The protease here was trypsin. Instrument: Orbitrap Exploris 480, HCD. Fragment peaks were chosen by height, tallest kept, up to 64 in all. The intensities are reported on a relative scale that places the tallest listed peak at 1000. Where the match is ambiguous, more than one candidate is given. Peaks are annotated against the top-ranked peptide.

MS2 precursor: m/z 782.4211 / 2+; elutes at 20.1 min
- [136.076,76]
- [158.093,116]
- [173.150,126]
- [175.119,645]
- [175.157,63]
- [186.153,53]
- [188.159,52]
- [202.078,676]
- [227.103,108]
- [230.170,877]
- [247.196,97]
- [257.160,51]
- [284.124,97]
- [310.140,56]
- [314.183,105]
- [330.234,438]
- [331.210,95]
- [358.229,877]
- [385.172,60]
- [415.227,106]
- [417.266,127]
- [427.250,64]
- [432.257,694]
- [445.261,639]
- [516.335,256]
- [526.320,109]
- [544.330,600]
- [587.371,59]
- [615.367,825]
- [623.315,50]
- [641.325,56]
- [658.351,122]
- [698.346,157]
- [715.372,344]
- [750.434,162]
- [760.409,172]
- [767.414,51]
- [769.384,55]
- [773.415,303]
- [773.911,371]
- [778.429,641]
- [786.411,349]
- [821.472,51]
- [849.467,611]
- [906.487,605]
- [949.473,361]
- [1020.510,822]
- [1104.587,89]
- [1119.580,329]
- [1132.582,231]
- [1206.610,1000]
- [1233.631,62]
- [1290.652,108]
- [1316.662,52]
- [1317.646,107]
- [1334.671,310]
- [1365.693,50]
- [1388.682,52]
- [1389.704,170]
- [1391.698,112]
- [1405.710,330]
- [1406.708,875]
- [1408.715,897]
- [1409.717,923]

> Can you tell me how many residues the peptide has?
Its length is 13 residues.

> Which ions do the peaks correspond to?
{"136.076": "imm Y", "158.093": "y1-NH3+", "175.119": "y1+", "227.103": "internal-PE", "230.170": "intact tag", "257.160": "y2-NH3+", "284.124": "internal-GPE", "314.183": "y3-NH3+", "330.234": "a1+", "331.210": "y3+", "358.229": "b1+", "385.172": "internal-GPET", "415.227": "y4-NH3+", "417.266": "a2+", "427.250": "b2-H2O+", "432.257": "y4+", "445.261": "b2+", "516.335": "a3+", "526.320": "b3-H2O+", "544.330": "b3+", "587.371": "a4+", "615.367": "b4+", "641.325": "y6-NH3+", "658.351": "y6+", "698.346": "y7-NH3+", "715.372": "y7+", "750.434": "a5+", "769.384": "y8-NH3+", "773.415": "parent-H2O++", "773.911": "parent-NH3++", "778.429": "b5+", "786.411": "y8+", "821.472": "a6+", "849.467": "b6+", "906.487": "b7+", "949.473": "y9+", "1020.510": "y10+", "1104.587": "a9+", "1119.580": "y11+", "1132.582": "b9+", "1206.610": "y12+", "1233.631": "b10+", "1290.652": "b11+"}

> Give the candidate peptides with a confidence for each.
(+229.16)-QSVAYAGPETGVR
Match probability: 99%

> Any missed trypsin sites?
No.